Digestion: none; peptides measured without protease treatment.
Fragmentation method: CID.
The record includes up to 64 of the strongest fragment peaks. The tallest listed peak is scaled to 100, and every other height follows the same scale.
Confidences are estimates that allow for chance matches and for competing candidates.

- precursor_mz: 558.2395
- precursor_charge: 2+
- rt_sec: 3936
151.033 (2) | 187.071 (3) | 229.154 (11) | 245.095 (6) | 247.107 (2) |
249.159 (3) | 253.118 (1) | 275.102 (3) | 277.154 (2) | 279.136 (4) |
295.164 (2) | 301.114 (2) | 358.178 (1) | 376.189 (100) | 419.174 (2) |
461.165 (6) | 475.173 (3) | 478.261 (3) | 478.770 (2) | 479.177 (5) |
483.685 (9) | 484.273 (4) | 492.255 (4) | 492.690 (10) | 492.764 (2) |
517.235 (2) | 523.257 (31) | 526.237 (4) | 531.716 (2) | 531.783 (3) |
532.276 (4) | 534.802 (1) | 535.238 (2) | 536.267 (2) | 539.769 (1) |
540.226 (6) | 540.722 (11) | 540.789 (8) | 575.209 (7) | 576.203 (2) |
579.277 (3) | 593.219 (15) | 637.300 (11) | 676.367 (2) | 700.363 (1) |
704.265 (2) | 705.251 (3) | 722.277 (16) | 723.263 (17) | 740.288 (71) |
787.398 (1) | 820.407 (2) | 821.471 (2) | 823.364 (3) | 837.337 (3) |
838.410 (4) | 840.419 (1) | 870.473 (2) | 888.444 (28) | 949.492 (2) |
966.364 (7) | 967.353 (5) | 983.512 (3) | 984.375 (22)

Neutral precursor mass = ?
1114.464 Da, the result of (m/z minus 1.00728) times 2.

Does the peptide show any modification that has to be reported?
Yes, the peptide bears oxidation on M8.

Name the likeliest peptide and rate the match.
EYGENFPM[+15.9949]L (confidence 99%)

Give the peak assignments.
y2	279.136
y3	376.189
y4	523.257
y5	637.300
y7	823.364
b4	479.177
b5	593.219
b6	740.288
b7	837.337
b8	984.375
y3-H2O	358.178
b2-H2O	275.102
b4-H2O	461.165
b5-H2O	575.209
b6-H2O	722.277
b6-NH3	723.263
b8-H2O	966.364
b8-NH3	967.353
prec-CH4SO++	526.237
int GE	187.071
int PM[+15.9949]	245.095
int GEN	301.114

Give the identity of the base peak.
The ion at m/z 376.189 is y3, corresponding to the last 3 residues (PML), charge 1+.

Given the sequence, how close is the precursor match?
Calculated m/z 558.2393 implies an error of +0.3 ppm.

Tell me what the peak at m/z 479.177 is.
The ion observed at m/z 479.177 is b4. It represents the first 4 residues (EYGE), charge 1+.

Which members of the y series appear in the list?
y2, y3, y4, y5 and y7.